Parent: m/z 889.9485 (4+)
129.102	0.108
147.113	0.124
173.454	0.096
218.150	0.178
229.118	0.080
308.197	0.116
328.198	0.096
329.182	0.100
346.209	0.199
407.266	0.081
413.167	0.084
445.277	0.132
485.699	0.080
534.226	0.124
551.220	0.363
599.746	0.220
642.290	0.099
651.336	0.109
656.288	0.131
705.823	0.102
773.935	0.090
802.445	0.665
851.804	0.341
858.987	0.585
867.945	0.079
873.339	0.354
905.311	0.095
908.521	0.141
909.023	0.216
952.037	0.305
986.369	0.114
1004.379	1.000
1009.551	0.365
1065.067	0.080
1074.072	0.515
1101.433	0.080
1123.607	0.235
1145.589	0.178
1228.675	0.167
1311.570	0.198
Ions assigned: [(129.102, "y1-H2O"), (147.113, "y1"), (218.150, "y2"), (229.118, "internal VE"), (308.197, "internal PPL"), (328.198, "y3-H2O"), (329.182, "y3-NH3"), (346.209, "y3"), (407.266, "internal PPLV"), (445.277, "y4"), (551.220, "b10²⁺"), (599.746, "b11²⁺"), (651.336, "internal PPLVED"), (656.288, "b12²⁺"), (705.823, "b13²⁺"), (773.935, "y13²⁺"), (802.445, "y14²⁺"), (851.804, "y23³⁺"), (858.987, "y15²⁺"), (873.339, "b8"), (908.521, "y16²⁺"), (909.023, "y16²⁺ M+1"), (952.037, "y17²⁺"), (986.369, "b9-H2O"), (1004.379, "b9"), (1009.551, "y18²⁺"), (1065.067, "y19-H2O²⁺"), (1074.072, "y19²⁺"), (1101.433, "b10"), (1123.607, "y20²⁺"), (1228.675, "y22²⁺"), (1311.570, "b12")]
Top hit: VSFDHDGDMPPLVEDSVLGNTLFERDLLVQAK
Estimated confidence: almost certain, 99%
Formula: C157H246N40O52S
Bond coverage: 16 of 31
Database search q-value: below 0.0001
Organism: Sulfurospirillum multivorans

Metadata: Species listed for the study: Sulfurospirillum multivorans and Sulfurospirillum cavolei NBRC 109482. The sample: material: cells; extract: crude extract, short SDS gel cleanup. Digestion enzyme: trypsin. Instrument used: Orbitrap Fusion. Fragmentation used: HCD.